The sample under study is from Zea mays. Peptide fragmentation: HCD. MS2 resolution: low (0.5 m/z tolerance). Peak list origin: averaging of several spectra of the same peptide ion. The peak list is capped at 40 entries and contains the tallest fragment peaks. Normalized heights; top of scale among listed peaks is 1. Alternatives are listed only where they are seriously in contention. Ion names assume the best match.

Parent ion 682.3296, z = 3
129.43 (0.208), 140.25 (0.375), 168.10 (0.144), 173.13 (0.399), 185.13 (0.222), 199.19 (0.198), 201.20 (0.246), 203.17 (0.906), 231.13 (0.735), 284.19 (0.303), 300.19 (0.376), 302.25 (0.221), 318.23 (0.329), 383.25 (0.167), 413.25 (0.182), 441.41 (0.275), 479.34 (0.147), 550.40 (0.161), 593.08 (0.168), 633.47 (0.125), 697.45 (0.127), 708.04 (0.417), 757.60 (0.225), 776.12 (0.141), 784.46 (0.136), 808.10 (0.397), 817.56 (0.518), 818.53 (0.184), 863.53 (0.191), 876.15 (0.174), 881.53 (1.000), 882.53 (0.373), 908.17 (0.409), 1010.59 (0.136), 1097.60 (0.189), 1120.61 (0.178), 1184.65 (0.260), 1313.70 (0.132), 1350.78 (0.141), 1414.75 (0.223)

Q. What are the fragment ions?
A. y4 at 479.34, y5 at 550.40, y6 at 697.45, y7 at 784.46, y8 at 881.53, y8 2+ at 441.41, y9 at 1010.59, y10 at 1097.60, y11 at 1184.65, y11 2+ at 593.08, y12 at 1313.70, y13 at 1414.75, y13 2+ at 708.04, y14 2+ at 757.60, y15 2+ at 808.10, y17 2+ at 908.17, b2 at 231.13, b3 at 318.23, y8-H2O at 863.53, b3-H2O at 300.19, b4-H2O at 413.25, a2 at 203.17, y8 M+1 at 882.53

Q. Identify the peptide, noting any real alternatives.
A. TESLTVTESSEPSFAGM(ox)KK (99%)